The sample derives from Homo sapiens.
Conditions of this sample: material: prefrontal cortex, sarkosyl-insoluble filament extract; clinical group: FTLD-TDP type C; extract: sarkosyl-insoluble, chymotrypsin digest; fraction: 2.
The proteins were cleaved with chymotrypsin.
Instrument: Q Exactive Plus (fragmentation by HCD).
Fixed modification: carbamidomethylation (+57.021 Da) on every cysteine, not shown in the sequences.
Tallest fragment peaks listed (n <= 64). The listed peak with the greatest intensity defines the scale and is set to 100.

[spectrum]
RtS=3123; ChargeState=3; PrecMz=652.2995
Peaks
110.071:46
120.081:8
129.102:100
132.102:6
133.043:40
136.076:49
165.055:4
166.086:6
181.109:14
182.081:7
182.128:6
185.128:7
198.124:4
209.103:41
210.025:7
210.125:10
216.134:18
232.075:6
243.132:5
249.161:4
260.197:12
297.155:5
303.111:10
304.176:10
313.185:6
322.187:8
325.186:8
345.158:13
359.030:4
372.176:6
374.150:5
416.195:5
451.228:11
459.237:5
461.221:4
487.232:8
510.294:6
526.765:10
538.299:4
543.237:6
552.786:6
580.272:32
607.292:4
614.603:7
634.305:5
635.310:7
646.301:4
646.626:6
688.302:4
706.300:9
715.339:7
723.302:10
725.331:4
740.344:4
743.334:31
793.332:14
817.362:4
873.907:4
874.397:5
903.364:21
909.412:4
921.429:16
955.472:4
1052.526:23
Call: HALEEYCPSKDDYSKL [firm]
PTMs: only the fixed ones; Precursor mass error: -0.6 ppm; From protein: WD repeat-containing protein 47 (WDR47, O94967); Location: 122-137; Measured neutral mass: 1953.877 Da
Fragment annotation:
y1: 132.102
y2: 260.197
y4: 510.294
y6: 740.344
y8: 955.472
y9: 1052.526
y9²⁺: 526.765
y13²⁺: 817.362
y15²⁺: 909.412
b2: 209.103
b3: 322.187
b4: 451.228
b5: 580.272
b6: 743.334
b6²⁺: 372.176
b7: 903.364
b12²⁺: 723.302
b3-H2O: 304.176
b6-H2O: 725.331
a2: 181.109
a6: 715.339
prec-H2O³⁺: 646.301
prec-NH3³⁺: 646.626
internal AL: 185.128
internal SK-H2O: 198.124
internal SK: 216.134
internal LE: 243.132
internal PSK: 313.185
internal PSKDD: 543.237
internal PSKDDY: 706.300
Imm-H: 110.071
Imm-C(cam): 133.043
Imm-Y: 136.076